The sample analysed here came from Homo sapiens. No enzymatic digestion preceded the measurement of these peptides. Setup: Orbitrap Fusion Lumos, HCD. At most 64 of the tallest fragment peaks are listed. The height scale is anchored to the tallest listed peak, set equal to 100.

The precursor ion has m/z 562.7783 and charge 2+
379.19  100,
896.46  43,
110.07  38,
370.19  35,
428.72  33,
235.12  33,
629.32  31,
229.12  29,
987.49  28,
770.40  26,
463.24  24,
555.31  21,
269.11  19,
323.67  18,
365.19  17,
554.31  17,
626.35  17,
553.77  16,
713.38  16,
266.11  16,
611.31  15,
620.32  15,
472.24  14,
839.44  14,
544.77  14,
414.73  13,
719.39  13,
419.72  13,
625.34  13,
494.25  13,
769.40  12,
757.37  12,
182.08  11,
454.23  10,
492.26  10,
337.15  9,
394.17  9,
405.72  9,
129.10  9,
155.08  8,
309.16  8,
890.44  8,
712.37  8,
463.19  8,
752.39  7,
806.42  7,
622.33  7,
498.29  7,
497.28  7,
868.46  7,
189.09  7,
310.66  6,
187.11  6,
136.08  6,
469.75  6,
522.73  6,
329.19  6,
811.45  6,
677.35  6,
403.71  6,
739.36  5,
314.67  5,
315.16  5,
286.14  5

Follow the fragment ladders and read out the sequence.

Precursor record: m/z 562.7783 | charge 2+ | neutral mass 1123.542 Da.

The y ladder begins at 19.018 (water plus a proton) and is read from the C-terminus:
y1 182.08: +163.06 = Y
y2 269.11: +87.03 = S
y? 890.44: +621.33 = an open gap
y? 987.49: +97.05 = P
From the last y ion up to MH+: 137.06 = H

b ladder, starting at 1.007 for a proton, read from the N-terminus:
b2 235.12: +234.11 = a gap that fits A + Y, or F + S, or H + P (order open)
b? 492.26: +257.14 = a gap that fits E + K, or R + T (order open)
b? 629.32: +137.06 = H
b? 757.37: +128.05 = Q
From the final b ion to the whole peptide (MH+ minus water): 349.17 = an open gap

Joining the ladders at b 757.37 and y 269.11: 99.08 = V

Sequence with mass gaps: HP[257.14]HQVSY.

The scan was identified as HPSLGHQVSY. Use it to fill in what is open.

SLG accounts for the 257.14 gap (calc. 257.138).
Whole peptide: calculated 1123.541 Da, measured 1123.542.

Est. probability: 99%
Interpreted peaks: [(182.08, "y1"), (269.11, "y2"), (890.44, "y8"), (987.49, "y9"), (494.25, "y9++"), (235.12, "b2"), (492.26, "b5"), (629.32, "b6"), (315.16, "b6++"), (757.37, "b7"), (379.19, "b7++"), (428.72, "b8++"), (472.24, "b9++"), (337.15, "y6-NH3++"), (611.31, "b6-H2O"), (739.36, "b7-H2O"), (370.19, "b7-H2O++"), (419.72, "b8-H2O++"), (463.24, "b9-H2O++"), (553.77, "parent-H2O++"), (187.11, "internal-VS"), (365.19, "internal-HQV"), (620.32, "internal-PSLGHQ"), (110.07, "immonium H"), (136.08, "immonium Y")]